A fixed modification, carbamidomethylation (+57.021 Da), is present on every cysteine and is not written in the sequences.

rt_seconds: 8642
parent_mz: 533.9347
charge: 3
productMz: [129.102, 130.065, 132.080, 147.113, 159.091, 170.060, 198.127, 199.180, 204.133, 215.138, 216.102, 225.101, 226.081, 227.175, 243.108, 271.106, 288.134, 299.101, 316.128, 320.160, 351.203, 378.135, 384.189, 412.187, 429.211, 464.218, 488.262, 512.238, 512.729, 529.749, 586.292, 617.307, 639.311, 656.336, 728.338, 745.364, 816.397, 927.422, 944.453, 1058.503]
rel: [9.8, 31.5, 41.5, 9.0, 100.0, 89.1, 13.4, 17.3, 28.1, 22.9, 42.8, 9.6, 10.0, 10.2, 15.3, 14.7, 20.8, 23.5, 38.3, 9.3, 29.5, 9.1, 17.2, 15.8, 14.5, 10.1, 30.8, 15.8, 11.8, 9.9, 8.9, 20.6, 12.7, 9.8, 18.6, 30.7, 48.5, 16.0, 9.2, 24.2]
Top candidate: WELLNQAQEHFGK
Probability correct: 99%
Could also be: none in contention
Modified residues: none
Calculated monoisotopic mass: 1598.7841 Da
Bond coverage: 11 of 12
Protein match: Serotransferrin (TF, P02787)
Residues: 283-295
Taxon: Homo sapiens
Peptide ends: one end was not made by the enzyme
Order not fixed by the main ion series: W1-E2
Matched peaks: 159.091: immonium W, 816.397: y7, 316.128: b2, 488.262: y4, 745.364: y6, 351.203: y3, 204.133: y2, 1058.503: y9, 288.134: a2, 617.307: y5, 728.338: y6-NH3, 199.180: internal LL-CO, 927.422: y8-NH3, 243.108: internal NQ, 429.211: b3, 639.311: b5-NH3, 227.175: internal LL, 464.218: y8-NH3^2, 529.749: y9^2, 129.102: y1-H2O, 656.336: b5, 944.453: y8, 147.113: y1, 586.292: y10^2

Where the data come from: Sample origin: Homo sapiens. Experimental condition: material: L-PRF conditioned medium; extract: conditioned medium, 3 kDa ultrafiltration. The proteins were cleaved with trypsin. Instrument: LTQ Orbitrap Elite; fragmentation: HCD.